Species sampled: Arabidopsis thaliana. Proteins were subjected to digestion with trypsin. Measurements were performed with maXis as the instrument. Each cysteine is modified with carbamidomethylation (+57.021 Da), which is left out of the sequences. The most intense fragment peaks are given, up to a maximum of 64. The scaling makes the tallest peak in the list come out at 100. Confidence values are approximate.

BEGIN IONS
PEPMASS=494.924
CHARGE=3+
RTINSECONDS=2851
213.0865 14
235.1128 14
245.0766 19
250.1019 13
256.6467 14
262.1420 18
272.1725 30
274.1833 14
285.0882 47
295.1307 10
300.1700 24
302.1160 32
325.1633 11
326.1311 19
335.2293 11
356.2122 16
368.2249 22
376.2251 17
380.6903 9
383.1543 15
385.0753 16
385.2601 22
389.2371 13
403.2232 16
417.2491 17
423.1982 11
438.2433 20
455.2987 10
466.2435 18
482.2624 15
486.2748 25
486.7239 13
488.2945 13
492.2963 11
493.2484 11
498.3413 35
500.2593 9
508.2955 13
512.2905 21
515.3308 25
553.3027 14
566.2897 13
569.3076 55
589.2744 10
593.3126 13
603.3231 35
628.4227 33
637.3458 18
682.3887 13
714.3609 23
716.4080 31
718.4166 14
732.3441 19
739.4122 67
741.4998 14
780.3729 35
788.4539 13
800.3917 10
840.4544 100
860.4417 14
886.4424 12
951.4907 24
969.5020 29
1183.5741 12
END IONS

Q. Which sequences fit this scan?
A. LWDVETGLGHLDK (99%)

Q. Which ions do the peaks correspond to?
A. {"262.1420": "y2", "512.2905": "y4", "256.6467": "y4^2+", "569.3076": "y5", "682.3887": "y6", "739.4122": "y7", "840.4544": "y8", "969.5020": "y9", "1183.5741": "y11", "300.1700": "b2", "951.4907": "y9-H2O", "272.1725": "a2", "423.1982": "int(GHLD)"}

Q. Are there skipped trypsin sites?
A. None.

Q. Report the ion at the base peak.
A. At m/z 840.4544: y8, corresponding to the last 8 residues (TGLGHLDK), charge 1+.